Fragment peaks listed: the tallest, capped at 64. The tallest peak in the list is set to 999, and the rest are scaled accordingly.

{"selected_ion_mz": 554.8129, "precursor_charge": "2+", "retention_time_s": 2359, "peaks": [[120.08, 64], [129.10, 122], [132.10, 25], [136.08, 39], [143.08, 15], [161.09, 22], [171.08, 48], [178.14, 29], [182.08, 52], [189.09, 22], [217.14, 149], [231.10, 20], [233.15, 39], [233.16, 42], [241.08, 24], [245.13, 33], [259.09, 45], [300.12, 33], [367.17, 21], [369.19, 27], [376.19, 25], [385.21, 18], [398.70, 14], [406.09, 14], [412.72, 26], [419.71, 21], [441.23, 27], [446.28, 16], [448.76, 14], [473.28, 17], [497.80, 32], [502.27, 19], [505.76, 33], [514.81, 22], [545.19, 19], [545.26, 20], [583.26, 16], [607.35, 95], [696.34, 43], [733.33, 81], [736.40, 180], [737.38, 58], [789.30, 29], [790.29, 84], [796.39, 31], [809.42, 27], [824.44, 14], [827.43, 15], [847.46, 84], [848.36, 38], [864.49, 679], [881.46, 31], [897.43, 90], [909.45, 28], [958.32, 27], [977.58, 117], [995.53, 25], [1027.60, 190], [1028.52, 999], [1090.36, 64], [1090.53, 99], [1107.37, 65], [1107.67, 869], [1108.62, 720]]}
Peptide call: MIKEFRATL (confidence 99%)
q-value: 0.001 | From protein: Kinesin-like protein KIF2C (KIF2C, Q99661) | Residues: 235-243 | Taxon: Homo sapiens
Explained peaks: [(120.08, "immonium F"), (132.10, "y(1)"), (217.14, "a(2)"), (233.15, "y(2)"), (245.13, "b(2)"), (502.27, "b(4)"), (607.35, "y(5)"), (736.40, "y(6)"), (847.46, "y(7)-NH3"), (864.49, "y(7)"), (977.58, "y(8)"), (1108.62, "precursor")]

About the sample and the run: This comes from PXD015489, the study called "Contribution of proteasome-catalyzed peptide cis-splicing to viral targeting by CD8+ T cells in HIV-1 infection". Organism: Homo sapiens. Conditions of this sample: strain: C8166; material: T cell line cells; treatment: HIV-1 IIIB infection; extract: HLA class I-bound peptides (W6/32 immunoprecipitation). Take into account that no protease digestion was applied to these peptides. These spectra were measured on Orbitrap Fusion Lumos.